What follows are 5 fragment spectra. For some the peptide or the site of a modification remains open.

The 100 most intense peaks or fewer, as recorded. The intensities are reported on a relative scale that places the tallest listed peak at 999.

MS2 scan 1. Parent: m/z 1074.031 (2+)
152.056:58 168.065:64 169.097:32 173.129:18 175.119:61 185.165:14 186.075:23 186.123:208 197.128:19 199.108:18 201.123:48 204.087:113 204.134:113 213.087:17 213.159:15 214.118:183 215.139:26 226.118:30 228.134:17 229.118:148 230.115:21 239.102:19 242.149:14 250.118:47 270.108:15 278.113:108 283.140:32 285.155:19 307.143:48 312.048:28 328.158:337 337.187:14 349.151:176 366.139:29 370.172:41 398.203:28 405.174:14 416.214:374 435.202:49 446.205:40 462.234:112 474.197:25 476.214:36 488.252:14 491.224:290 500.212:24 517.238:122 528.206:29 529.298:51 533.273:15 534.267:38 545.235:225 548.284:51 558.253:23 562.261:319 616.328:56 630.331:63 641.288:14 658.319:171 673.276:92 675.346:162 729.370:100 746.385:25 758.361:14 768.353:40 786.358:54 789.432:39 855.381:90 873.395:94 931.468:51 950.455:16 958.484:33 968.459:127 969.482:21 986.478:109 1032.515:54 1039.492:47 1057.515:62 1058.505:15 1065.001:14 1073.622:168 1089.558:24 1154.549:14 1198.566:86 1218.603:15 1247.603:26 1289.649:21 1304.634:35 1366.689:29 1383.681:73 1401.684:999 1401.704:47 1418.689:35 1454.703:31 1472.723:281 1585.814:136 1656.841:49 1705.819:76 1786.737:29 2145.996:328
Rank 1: [Carbamidomethyl]-GVNYALAPGSQTSDLSLPDGK, likely
What each peak is:
m/z 169.097: internal AP
m/z 173.129: internal LS-28
m/z 186.123: a2
m/z 201.123: internal LS
m/z 204.134: y2
m/z 213.087: internal PD
m/z 214.118: b2
m/z 226.118: internal APG
m/z 229.118: internal DL
m/z 230.115: internal QT
m/z 250.118: internal NY-28
m/z 270.108: internal PDG
m/z 278.113: internal NY
m/z 328.158: b3
m/z 349.151: internal NYA
m/z 370.172: internal PGSQ
m/z 398.203: y4-18
m/z 416.214: y4
m/z 462.234: internal NYAL
m/z 474.197: b4-17
m/z 491.224: b4
m/z 529.298: y5
m/z 534.267: a5
m/z 545.235: b5-17
m/z 558.253: internal PGSQTS
m/z 562.261: b5
m/z 616.328: y6
m/z 658.319: b6-17
m/z 675.346: b6
m/z 746.385: b7
m/z 931.468: y9
m/z 969.482: b10-18
m/z 1032.515: y10
m/z 1247.603: y12
m/z 1304.634: y13
m/z 1383.681: y14-18
m/z 1401.684: y14
m/z 1454.703: y15-18
m/z 1472.723: y15
m/z 1585.814: y16
m/z 1656.841: y17

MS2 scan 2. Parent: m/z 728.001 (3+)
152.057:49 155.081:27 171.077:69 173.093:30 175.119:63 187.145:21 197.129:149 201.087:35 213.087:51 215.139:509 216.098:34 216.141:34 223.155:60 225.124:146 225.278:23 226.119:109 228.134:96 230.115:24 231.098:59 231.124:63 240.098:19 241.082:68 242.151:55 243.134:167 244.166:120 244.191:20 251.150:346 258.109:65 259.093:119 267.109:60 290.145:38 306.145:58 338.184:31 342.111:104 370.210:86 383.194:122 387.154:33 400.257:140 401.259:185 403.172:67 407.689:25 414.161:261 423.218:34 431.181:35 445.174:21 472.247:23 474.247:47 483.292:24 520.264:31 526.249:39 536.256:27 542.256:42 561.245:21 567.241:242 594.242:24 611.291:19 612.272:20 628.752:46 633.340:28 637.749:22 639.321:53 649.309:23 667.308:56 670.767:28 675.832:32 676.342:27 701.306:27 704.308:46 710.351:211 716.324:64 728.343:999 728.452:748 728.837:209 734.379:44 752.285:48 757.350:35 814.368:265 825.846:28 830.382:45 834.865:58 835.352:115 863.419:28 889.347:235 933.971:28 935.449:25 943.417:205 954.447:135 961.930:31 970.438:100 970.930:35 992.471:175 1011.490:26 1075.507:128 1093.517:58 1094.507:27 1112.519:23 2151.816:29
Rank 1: ELGTLHTEETQEGSQKHEE, very likely
What each peak is:
m/z 215.139: a2
m/z 216.141: a2 M+1
m/z 225.124: b2-18
m/z 243.134: b2
m/z 259.093: y2-18
m/z 383.194: b4-18
m/z 407.689: y7^2
m/z 414.161: y3
m/z 542.256: y4
m/z 611.291: b11-18^2
m/z 633.340: b6-18
m/z 734.379: b7-18
m/z 757.350: y6
m/z 814.368: y7
m/z 825.846: y14-18^2
m/z 834.865: y14^2
m/z 863.419: b8-18
m/z 943.417: y8
m/z 961.930: y17-17^2
m/z 970.438: y17^2
m/z 992.471: b9-18
m/z 1093.517: b10-18

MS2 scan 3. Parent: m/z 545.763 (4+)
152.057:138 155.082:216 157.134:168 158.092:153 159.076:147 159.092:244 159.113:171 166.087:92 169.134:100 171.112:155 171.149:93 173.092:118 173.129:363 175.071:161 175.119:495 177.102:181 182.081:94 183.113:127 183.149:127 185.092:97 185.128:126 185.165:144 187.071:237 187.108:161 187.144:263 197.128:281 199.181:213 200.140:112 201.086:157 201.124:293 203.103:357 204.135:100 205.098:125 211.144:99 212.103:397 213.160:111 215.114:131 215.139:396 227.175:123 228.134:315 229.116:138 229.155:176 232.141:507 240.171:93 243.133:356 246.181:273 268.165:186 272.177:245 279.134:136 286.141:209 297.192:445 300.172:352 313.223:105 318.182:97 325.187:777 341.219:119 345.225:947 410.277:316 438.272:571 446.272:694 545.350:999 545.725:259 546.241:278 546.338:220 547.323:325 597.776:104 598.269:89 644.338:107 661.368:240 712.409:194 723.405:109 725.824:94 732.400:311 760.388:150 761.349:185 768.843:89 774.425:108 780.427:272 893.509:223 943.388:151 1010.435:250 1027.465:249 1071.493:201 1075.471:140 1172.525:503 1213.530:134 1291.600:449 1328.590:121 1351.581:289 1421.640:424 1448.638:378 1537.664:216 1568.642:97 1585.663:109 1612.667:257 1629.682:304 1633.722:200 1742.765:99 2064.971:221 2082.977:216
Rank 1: PGGLLLGDEAPNFEANTTIGR + a calcium ion in place of two protons (+37.947 Da) (site open), very likely
What each peak is:
m/z 155.082: b2
m/z 158.092: y1-17
m/z 175.119: y1
m/z 212.103: b3
m/z 215.114: y2-17
m/z 228.134: internal GGL
m/z 232.141: y2
m/z 286.141: internal LGD
m/z 297.192: a4
m/z 325.187: b4
m/z 341.219: internal GGLL
m/z 345.225: y3
m/z 410.277: a5
m/z 438.272: b5
m/z 446.272: y4
m/z 644.338: y6-17
m/z 661.368: y6
m/z 723.405: b8
m/z 732.400: y7
m/z 1328.590: y12
m/z 1448.638: b14
m/z 1612.667: y15-17
m/z 1629.682: y15
m/z 1633.722: b16
m/z 1742.765: y16
m/z 2064.971: y20-18
m/z 2082.977: y20

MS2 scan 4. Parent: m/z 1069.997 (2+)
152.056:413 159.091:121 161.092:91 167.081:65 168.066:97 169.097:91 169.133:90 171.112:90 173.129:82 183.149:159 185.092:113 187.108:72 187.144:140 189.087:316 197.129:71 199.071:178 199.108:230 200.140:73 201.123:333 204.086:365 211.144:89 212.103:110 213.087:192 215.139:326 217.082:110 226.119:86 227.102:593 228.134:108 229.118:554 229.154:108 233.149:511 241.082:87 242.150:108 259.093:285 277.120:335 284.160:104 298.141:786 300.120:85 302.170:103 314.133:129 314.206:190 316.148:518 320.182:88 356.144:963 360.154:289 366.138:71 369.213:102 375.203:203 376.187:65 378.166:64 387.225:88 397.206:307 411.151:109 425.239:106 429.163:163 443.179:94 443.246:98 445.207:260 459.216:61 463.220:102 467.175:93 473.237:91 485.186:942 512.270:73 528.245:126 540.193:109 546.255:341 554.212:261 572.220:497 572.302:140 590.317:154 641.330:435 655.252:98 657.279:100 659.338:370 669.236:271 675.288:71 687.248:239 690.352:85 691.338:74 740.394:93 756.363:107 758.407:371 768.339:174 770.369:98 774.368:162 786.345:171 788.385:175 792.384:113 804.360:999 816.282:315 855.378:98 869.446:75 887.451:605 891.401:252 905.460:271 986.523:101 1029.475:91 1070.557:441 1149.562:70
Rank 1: VESVFETLVEDSPEEESTL, near certain
What each peak is:
m/z 201.123: a2
m/z 215.139: y2-18
m/z 229.118: b2
m/z 233.149: y2
m/z 298.141: b3-18
m/z 300.120: internal DSP
m/z 302.170: y3-18
m/z 314.133: internal SPE
m/z 314.206: internal TLV
m/z 316.148: b3
m/z 320.182: y3
m/z 356.144: internal PEE
m/z 360.154: internal FET-18
m/z 376.187: internal VFE
m/z 378.166: internal FET
m/z 397.206: b4-18
m/z 429.163: internal EDSP
m/z 443.179: internal SPEE
m/z 443.246: internal ETLV
m/z 463.220: internal ESVF
m/z 485.186: internal PEEE
m/z 572.220: internal PEEES
m/z 691.338: b6
m/z 774.368: b7-18
m/z 786.345: y7-18
m/z 792.384: b7
m/z 804.360: y7
m/z 887.451: b8-18
m/z 891.401: y8
m/z 905.460: b8
m/z 986.523: b9-18

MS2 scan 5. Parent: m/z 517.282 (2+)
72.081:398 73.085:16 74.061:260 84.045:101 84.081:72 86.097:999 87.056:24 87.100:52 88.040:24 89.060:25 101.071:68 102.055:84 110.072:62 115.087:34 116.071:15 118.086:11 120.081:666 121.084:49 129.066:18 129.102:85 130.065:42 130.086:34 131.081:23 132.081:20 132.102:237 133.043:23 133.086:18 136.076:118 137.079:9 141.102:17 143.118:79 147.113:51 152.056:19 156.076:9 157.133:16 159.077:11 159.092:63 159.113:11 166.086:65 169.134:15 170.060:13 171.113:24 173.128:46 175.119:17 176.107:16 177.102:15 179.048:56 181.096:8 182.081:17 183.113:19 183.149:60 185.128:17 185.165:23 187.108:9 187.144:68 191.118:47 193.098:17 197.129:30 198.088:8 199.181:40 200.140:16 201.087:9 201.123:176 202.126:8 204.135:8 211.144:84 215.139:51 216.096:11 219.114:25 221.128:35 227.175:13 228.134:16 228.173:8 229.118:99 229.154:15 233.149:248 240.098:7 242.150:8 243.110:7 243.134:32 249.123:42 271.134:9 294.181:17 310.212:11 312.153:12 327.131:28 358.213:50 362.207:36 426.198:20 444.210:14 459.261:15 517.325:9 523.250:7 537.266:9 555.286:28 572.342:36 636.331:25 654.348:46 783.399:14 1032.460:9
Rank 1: VEGGTPLFTL, near certain
What each peak is:
m/z 72.081: imm V
m/z 73.085: imm V M+1
m/z 74.061: imm T
m/z 84.045: imm E-18
m/z 86.097: imm L/I
m/z 87.100: imm L/I M+1
m/z 102.055: imm E
m/z 120.081: imm F
m/z 121.084: imm F M+1
m/z 131.081: internal GT-28
m/z 132.102: y1
m/z 159.077: internal GT
m/z 183.149: internal PL-28
m/z 198.088: internal GGT-18
m/z 201.123: a2
m/z 202.126: a2 M+1
m/z 211.144: internal PL
m/z 215.139: y2-18
m/z 216.096: internal GGT
m/z 221.128: internal FT-28
m/z 229.118: b2
m/z 233.149: y2
m/z 249.123: internal FT
m/z 358.213: internal PLF
m/z 362.207: y3-18
m/z 426.198: b5-18
m/z 444.210: b5
m/z 459.261: internal TPLF
m/z 523.250: b6-18
m/z 572.342: y5-18
m/z 636.331: b7-18
m/z 654.348: b7
m/z 783.399: b8-18

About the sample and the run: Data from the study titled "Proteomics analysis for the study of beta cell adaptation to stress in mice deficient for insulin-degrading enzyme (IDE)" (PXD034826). The sample analysed here came from Mus musculus. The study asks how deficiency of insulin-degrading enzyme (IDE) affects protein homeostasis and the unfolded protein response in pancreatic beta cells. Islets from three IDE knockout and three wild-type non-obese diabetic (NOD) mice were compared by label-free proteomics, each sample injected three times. The proteins had been digested by trypsin. Spectra were acquired on timsTOF. Fragment m/z values are singly charged equivalents where a charge could be assigned, and as recorded otherwise.